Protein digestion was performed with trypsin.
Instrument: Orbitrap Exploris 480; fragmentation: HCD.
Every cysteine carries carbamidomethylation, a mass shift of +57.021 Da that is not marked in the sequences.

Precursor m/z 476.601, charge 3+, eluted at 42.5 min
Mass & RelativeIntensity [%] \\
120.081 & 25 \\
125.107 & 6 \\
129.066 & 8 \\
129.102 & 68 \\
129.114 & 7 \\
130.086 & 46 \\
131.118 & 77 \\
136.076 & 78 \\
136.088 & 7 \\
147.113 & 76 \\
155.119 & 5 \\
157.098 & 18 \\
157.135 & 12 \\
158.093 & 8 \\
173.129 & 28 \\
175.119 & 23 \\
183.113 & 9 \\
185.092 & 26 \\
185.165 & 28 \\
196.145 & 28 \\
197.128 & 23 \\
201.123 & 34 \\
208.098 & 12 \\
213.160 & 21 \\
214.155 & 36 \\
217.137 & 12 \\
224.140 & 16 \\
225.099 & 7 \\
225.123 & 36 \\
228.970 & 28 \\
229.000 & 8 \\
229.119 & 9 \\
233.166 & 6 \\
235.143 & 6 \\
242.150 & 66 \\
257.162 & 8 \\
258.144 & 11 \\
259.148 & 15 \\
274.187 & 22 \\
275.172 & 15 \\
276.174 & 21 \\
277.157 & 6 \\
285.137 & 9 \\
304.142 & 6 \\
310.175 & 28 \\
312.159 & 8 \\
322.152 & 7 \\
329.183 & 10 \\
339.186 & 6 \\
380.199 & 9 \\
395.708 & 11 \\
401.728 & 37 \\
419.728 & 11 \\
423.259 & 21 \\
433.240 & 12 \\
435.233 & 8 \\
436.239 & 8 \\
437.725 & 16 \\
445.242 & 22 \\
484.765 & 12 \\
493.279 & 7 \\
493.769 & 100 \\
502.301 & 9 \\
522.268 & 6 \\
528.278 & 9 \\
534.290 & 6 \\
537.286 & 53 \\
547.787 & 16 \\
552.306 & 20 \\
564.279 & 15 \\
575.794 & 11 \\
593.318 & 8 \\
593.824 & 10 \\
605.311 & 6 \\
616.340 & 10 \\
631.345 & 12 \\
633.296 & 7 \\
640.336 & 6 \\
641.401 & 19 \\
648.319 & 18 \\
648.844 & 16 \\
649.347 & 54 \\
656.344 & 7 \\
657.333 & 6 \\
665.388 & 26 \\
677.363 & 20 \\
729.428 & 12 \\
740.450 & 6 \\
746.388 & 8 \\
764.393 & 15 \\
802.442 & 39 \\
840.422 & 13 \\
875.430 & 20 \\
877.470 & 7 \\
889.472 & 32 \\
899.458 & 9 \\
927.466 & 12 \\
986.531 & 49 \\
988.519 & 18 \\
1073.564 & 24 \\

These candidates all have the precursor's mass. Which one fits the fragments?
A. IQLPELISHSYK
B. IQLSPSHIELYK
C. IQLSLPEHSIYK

B
How many b and y ions does each candidate match? 6 for A, 15 for B and 9 for C.

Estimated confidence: very high
Explained peaks:
129.102 y1-H2O
130.086 y1-NH3
136.076 immonium Y
147.113 y1
157.098 int SP-CO
173.129 int LS-CO
183.113 int LS-H2O
185.092 int SP
201.123 int LS
214.155 a2
224.140 b2-H2O
225.099 int SH
225.123 b2-NH3
242.150 b2
277.157 int LY
304.142 int PSH-H2O
310.175 y2
322.152 int PSH
329.183 int QLS
401.728 y6++
423.259 y3
435.233 int PSHI
436.239 y7-H2O++
445.242 y7++
484.765 y8-H2O++
493.279 int HIEL
493.769 y8++
528.278 y9-H2O++
534.290 y4-H2O
537.286 y9++
552.306 y4
564.279 int PSHIE
593.824 y10++
648.844 y11-H2O++
649.347 y11-NH3++
665.388 y5
677.363 int PSHIEL
746.388 b7-NH3
802.442 y6
889.472 y7
986.531 y8
988.519 b9-NH3
1073.564 y9